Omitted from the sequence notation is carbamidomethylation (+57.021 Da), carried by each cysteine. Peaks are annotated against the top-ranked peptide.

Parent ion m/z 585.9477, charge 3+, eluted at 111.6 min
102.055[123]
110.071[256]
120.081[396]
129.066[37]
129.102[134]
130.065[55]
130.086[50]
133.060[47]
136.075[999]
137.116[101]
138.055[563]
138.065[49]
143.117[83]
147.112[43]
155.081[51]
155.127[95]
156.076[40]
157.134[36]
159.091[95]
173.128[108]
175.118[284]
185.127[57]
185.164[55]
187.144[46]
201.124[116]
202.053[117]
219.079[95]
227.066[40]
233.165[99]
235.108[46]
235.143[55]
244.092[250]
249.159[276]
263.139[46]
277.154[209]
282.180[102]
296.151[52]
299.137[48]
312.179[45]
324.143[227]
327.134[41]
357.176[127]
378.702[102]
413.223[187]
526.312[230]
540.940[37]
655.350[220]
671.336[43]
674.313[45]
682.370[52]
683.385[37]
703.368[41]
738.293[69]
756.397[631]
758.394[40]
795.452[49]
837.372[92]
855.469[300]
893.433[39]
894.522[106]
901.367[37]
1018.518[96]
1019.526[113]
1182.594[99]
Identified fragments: [(175.118, "y1"), (312.179, "y2"), (413.223, "y3"), (526.312, "y4"), (655.350, "y5"), (756.397, "y6"), (378.702, "y6^2"), (855.469, "y7"), (1018.518, "y8"), (219.079, "b2"), (901.367, "b7"), (155.081, "b2-64"), (674.313, "b6-64"), (837.372, "b7-64"), (173.128, "int(VT-28)"), (201.124, "int(VT)"), (235.143, "int(YV-28)"), (244.092, "int(DQ)"), (249.159, "int(LY-28)"), (263.139, "int(YV)"), (277.154, "int(LY)"), (299.137, "int(YY-28)"), (327.134, "int(YY)"), (357.176, "int(DQL)"), (102.055, "imm E"), (110.071, "imm H"), (136.075, "imm Y"), (1019.526, "y8 iso1")]
Candidates:
1. AM(+15.99)DQLYYVTELTHR (prob. 99%)
Modified residues: oxidation on M2
Molecular formula: C77H118N20O25S
Monoisotopic mass: 1754.8298 Da
Precursor mass error: -4.8 ppm
Share of listed intensity explained: 61%
Bonds covered: 9 of 13
Observed mass: 1754.821 Da
Order not shown by the fragments: A1-M2, D3-Y6

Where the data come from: Sample origin: Homo sapiens. How were the ions fragmented? By HCD.